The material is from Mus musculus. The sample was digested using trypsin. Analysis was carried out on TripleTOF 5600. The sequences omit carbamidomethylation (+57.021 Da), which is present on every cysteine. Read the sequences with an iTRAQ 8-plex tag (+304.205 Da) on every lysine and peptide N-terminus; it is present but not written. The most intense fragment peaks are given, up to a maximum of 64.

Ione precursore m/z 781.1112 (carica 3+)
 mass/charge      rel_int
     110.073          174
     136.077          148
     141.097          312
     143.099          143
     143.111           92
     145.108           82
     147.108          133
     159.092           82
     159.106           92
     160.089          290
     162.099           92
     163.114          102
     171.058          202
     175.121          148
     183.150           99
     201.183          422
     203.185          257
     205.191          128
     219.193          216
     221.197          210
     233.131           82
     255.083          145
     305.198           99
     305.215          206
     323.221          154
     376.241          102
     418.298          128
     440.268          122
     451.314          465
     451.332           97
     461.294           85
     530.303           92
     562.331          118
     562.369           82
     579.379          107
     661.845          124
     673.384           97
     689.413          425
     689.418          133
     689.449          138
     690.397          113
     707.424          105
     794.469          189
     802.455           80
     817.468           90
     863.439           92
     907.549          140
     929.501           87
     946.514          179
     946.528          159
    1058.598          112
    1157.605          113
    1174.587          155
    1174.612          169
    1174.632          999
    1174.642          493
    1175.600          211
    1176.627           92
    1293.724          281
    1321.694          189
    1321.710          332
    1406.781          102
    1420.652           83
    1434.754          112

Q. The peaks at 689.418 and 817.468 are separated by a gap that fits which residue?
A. Between the peaks lies a gap of 128.050, matching glutamine (Q), for which the residue mass is 128.059.

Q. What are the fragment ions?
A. 451.314 [y1], 579.379 [y2], 707.424 [y3], 794.469 [y4], 907.549 [y5], 689.418 [b3], 817.468 [b4], 946.528 [b5], 530.303 [b6++], 1174.642 [b7], 1321.710 [b8], 690.397 [y3-NH3], 689.413 [y9-H2O++], 929.501 [b5-NH3], 1157.605 [b7-NH3]

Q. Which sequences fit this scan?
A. RLDQELDFILSQQK (99%)

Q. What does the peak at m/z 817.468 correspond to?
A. m/z 817.468 is b4: the first 4 residues (RLDQ), charge 1+.